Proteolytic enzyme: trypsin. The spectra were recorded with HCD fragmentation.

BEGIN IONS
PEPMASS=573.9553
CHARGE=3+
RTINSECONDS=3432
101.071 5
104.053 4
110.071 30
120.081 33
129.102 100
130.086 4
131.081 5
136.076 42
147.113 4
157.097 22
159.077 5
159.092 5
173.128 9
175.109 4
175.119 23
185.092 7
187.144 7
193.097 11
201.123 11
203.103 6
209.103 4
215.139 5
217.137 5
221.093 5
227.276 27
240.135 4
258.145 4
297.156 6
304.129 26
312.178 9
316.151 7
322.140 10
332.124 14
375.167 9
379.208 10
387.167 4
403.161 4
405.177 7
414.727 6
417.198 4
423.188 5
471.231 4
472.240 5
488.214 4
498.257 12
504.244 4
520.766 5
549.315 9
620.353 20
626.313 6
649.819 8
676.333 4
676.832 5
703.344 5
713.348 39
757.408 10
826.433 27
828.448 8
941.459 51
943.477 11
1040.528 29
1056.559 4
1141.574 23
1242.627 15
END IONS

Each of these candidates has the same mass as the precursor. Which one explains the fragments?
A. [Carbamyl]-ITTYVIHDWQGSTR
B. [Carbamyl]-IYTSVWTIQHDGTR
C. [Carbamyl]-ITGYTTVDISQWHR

It is C, [Carbamyl]-ITGYTTVDISQWHR.

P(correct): 90%
Peak identities: {"101.071": "imm Q", "110.071": "imm H", "129.102": "a1", "131.081": "TG-CO internal", "136.076": "imm Y", "157.097": "b1", "159.077": "TG internal", "159.092": "imm W", "173.128": "TV-CO internal", "175.109": "TT-CO internal", "175.119": "y1", "185.092": "TT-H2O internal", "193.097": "GY-CO internal", "201.123": "TV internal", "203.103": "TT internal", "221.093": "GY internal", "240.135": "b2-H2O", "258.145": "b2", "297.156": "b3-H2O", "304.129": "TGY-H2O internal", "312.178": "y2", "316.151": "TVD internal", "322.140": "TGY internal", "417.198": "TTVD internal", "423.188": "TGYT internal", "471.231": "y7^2+", "498.257": "y3", "520.766": "y8^2+", "626.313": "y4", "703.344": "y11^2+", "713.348": "y5", "826.433": "y6", "941.459": "y7", "1040.528": "y8", "1141.574": "y9", "1242.627": "y10"}